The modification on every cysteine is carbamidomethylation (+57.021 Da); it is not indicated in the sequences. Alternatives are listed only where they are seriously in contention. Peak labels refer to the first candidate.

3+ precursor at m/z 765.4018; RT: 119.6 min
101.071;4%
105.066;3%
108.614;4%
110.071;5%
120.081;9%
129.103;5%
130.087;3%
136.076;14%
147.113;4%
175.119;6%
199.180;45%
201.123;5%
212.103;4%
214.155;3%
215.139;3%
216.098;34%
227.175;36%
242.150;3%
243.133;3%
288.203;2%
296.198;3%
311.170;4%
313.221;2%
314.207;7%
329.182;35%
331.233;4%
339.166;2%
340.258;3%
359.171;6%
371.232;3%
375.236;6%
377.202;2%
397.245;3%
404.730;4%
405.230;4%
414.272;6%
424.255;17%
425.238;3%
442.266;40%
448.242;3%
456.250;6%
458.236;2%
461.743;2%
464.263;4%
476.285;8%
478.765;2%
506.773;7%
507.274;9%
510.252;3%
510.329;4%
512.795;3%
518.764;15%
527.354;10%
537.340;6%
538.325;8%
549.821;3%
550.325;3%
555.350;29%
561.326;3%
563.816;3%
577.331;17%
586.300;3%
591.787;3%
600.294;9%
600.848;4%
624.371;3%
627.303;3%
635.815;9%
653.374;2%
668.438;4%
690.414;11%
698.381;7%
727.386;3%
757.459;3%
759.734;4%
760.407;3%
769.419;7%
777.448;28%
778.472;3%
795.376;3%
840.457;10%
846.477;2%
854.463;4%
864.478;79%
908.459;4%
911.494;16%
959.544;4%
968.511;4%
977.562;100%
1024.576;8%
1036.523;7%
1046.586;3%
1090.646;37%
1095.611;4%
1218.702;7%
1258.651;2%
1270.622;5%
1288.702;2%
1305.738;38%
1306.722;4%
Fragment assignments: 101.071 = Q immonium, 110.071 = H immonium, 120.081 = F immonium, 129.103 = y1-H2O, 130.087 = y1-NH3, 136.076 = Y immonium, 147.113 = y1, 212.103 = b2, 359.171 = b3, 377.202 = y3, 448.242 = y4, 456.250 = y9²⁺, 458.236 = b4, 510.252 = b9-NH3²⁺, 512.795 = y10²⁺, 518.764 = b9²⁺, 561.326 = y5, 591.787 = b10-NH3²⁺, 600.294 = b10²⁺, 627.303 = b11-NH3²⁺, 635.815 = b11²⁺, 698.381 = y6, 727.386 = y20³⁺, 759.734 = precursor-NH3³⁺, 769.419 = y7, 795.376 = b7, 840.457 = y8, 854.463 = y16²⁺, 908.459 = b8, 911.494 = y9, 968.511 = y18²⁺, 1024.576 = y10, 1036.523 = b9, 1095.611 = y11, 1270.622 = b11
Ranking:
#1 NPFVEHAIQYAIAAAHLATEK (0.99)
Chemical formula: C105H160N28O30; Monoisotopic mass: 2293.1855 Da; Mass error: -0.8 ppm; Bonds covered: 18 of 20; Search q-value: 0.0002; Observed mass: 2293.184 Da; Order not fixed by the main ion series: H6-A7, T19-E20

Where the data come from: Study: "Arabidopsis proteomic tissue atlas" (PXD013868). In terms of species, the sample is from Arabidopsis thaliana. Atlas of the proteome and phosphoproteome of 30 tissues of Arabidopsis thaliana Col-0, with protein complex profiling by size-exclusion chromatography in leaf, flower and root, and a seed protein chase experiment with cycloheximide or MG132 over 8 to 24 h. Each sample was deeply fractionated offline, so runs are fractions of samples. The digesting enzyme was trypsin. Mass spectrometer Q Exactive HF, fragmentation HCD.